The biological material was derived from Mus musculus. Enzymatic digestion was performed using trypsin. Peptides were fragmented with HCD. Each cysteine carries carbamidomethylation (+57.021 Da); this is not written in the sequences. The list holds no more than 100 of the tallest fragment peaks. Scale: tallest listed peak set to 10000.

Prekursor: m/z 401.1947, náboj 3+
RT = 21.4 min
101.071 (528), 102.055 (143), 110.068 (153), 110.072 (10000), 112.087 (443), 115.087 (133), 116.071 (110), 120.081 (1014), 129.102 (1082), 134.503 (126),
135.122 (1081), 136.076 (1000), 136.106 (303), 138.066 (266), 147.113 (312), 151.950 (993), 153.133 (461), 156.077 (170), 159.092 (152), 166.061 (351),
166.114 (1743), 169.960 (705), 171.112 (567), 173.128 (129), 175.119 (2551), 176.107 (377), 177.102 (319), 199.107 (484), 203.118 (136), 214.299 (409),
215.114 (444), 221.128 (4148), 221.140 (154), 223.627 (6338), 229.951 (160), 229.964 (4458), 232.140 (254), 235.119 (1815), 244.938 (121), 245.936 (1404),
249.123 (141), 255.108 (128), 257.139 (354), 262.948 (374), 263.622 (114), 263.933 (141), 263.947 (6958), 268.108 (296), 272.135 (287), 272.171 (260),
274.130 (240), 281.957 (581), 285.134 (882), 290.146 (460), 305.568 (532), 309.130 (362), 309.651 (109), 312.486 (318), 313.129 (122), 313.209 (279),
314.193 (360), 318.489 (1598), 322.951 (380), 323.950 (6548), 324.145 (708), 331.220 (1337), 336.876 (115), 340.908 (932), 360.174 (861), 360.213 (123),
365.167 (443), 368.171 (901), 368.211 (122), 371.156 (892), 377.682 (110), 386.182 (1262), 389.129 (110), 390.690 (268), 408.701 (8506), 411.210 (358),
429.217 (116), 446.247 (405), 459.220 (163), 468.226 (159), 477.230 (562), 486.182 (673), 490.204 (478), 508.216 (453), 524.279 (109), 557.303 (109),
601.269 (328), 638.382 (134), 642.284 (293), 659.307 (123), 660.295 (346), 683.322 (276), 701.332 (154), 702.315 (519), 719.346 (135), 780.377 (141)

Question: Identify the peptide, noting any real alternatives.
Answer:
1. TFHPTGDDRR [99%]

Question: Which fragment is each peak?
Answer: {"imm(H)": 110.072, "y7++": 408.701, "y3++": 223.627, "a2": 221.128, "y1": 175.119, "int. HP": 235.119, "y2++": 166.114, "y8+++": 318.489, "y2": 331.220, "b3": 386.182, "imm(F)": 120.081, "b3-H2O": 368.171, "int. PTGD": 371.156, "int. FH": 285.134, "y6++": 360.174, "int. PTGDD": 486.182, "int. PT-CO": 171.112, "y8++": 477.230, "y6-NH3": 702.315, "int. PT": 199.107, "y3-NH3++": 215.114, "imm(R-NH3)": 112.087, "y3": 446.247, "y2-NH3": 314.193, "int. FH-CO": 257.139, "y5-NH3": 601.269, "int. PTGDDR": 642.284, "y4-H2O++": 272.135, "y2-H2O": 313.209, "y8-H2O++": 468.226, "y6-H2O": 701.332, "b2": 249.123, "y6": 719.346, "y3-NH3": 429.217, "int. TGDD": 389.129, "y5++": 309.651}